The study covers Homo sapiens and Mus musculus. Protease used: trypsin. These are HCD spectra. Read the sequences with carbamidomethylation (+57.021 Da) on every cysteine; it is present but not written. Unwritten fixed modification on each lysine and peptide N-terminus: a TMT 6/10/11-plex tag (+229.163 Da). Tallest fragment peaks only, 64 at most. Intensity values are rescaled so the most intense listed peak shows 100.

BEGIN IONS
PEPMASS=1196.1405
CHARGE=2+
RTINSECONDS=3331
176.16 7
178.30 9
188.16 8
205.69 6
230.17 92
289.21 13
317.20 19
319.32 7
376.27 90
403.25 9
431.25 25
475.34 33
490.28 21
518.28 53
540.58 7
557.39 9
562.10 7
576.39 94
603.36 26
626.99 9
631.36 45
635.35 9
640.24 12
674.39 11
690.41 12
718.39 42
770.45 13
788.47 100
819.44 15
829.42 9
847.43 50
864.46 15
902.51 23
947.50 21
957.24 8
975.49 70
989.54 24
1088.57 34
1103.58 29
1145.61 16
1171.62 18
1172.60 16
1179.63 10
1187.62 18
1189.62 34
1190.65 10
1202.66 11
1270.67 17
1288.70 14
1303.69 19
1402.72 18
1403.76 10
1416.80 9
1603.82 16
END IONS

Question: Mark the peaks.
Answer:
376.27,y1 +K
475.34,y2 +V
576.39,y3 +T
788.47,y5 +PD
902.51,y6 +N
989.54,y7 +S
1103.58,y8 +N
1202.66,y9 +V
1303.69,y10 +T
1416.80,y11 +L
317.20,b1 +S
431.25,b2 +N
518.28,b3 +S
631.36,b4 +L
718.39,b5 +S
847.43,b6 +E
975.49,b7 +Q
1088.57,b8 +L
1189.62,b9 +T
1288.70,b10 +V
1402.72,b11 +N
1603.82,b13 +SN
674.39,y4-NH3
770.45,y5-H2O
829.42,b6-H2O
1171.62,b9-H2O
1172.60,b9-NH3
1270.67,b10-H2O
289.21,a1
403.25,a2
490.28,a3
603.36,a4
819.44,a6
947.50,a7
1187.62,precursor-NH3²⁺
230.17,intact tag

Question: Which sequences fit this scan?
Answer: SNSLSEQLTVNSNPDTVK
How sure: firm, 99%

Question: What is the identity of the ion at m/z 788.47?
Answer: m/z 788.47 is y5: the last 5 residues (PDTVK), charge 1+.